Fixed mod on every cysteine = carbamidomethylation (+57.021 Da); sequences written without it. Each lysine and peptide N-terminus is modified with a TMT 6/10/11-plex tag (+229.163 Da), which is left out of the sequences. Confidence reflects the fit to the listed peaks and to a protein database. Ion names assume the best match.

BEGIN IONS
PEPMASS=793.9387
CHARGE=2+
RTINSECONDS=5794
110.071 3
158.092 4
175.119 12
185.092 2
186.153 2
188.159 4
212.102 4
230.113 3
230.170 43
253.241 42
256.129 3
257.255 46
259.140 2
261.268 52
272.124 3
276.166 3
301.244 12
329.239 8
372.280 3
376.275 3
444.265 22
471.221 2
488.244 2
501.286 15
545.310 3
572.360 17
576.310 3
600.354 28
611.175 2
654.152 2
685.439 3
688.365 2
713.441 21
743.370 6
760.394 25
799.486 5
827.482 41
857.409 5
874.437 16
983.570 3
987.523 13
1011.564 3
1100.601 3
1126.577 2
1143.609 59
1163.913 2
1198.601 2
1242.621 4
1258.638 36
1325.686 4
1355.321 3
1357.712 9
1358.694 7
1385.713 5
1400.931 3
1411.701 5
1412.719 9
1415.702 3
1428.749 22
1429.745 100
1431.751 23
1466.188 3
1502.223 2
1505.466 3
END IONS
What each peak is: 158.09 (y1-NH3), 175.12 (y1), 185.09 (internal PS), 212.10 (internal NP), 230.11 (internal TQ), 230.17 (tag ion), 256.13 (internal PSA), 259.14 (y2-NH3), 272.12 (internal DGV), 276.17 (y2), 301.24 (a1), 329.24 (b1), 444.27 (b2), 488.24 (y4-NH3), 501.29 (b3), 572.36 (a4), 576.31 (y5), 600.35 (b4), 685.44 (a5), 713.44 (b5), 743.37 (y7-NH3), 760.39 (y7), 799.49 (a6), 827.48 (b6), 857.41 (y8-NH3), 874.44 (y8), 983.57 (a8), 987.52 (y9), 1011.56 (b8), 1126.58 (y11-NH3), 1143.61 (y11), 1258.64 (y12)
Plausible peptides:
  VDGVLNPSATQTR | 0.99
PTMs: only the fixed ones | Elemental formula: C64[13C]4H116N19[15N]O23 | Precursor mass error: +0.1 ppm | Explained intensity: 53% | Cleavages seen: 9 of 12 | Order not fixed by the main ion series: P7-S8, A9-Q11

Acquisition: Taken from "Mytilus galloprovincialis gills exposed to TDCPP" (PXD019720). organism=Mytilus galloprovincialis. Sample conditions: run type: fraction series; material: gills; mixed conditions: control, solvent control (acetone) and TDCPP 10 µg/L at 7 and 28 days; extract: high pH reversed-phase peptide fraction; fraction: fraction 4. Digested with trypsin. These spectra were measured on LTQ Orbitrap Elite.